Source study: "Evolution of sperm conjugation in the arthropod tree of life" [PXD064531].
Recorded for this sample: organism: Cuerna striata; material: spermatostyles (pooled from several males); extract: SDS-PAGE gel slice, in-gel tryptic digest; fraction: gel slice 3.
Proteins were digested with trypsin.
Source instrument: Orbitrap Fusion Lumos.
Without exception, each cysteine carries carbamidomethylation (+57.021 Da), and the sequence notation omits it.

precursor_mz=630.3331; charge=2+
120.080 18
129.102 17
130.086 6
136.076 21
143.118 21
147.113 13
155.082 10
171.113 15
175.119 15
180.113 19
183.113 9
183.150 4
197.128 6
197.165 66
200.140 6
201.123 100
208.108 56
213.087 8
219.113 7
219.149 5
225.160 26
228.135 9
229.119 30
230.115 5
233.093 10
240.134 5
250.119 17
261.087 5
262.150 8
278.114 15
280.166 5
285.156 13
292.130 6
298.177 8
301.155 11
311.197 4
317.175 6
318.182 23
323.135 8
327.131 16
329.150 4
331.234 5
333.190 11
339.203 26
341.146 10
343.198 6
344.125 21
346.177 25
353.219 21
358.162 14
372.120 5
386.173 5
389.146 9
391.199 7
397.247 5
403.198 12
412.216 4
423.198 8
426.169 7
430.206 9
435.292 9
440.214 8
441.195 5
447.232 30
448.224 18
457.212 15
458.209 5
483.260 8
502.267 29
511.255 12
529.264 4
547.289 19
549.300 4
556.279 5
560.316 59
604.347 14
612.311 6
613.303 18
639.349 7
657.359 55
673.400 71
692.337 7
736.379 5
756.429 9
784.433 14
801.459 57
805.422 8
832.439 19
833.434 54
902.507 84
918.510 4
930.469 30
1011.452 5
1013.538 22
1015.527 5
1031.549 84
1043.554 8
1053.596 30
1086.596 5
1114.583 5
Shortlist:
- DIETQLLNASR [99%]
Mods: none
Molecular formula: C52H90N16O20
Monoisotopic mass: 1258.6517 Da
Mass error: -0.1 ppm
Intensity explained: 36%
Neutral mass: 1258.652 Da
Ion assignments: y1 = 175.119 | y2 = 262.150 | y3 = 333.190 | y4 = 447.232 | y5 = 560.316 | y6 = 673.400 | y7 = 801.459 | y8 = 902.507 | y9 = 1031.549 | b2 = 229.119 | b3 = 358.162 | y4-NH3 = 430.206 | y7-NH3 = 784.433 | y9-H2O = 1013.538 | b4-H2O = 441.195 | a2 = 201.123 | int(TQL) = 343.198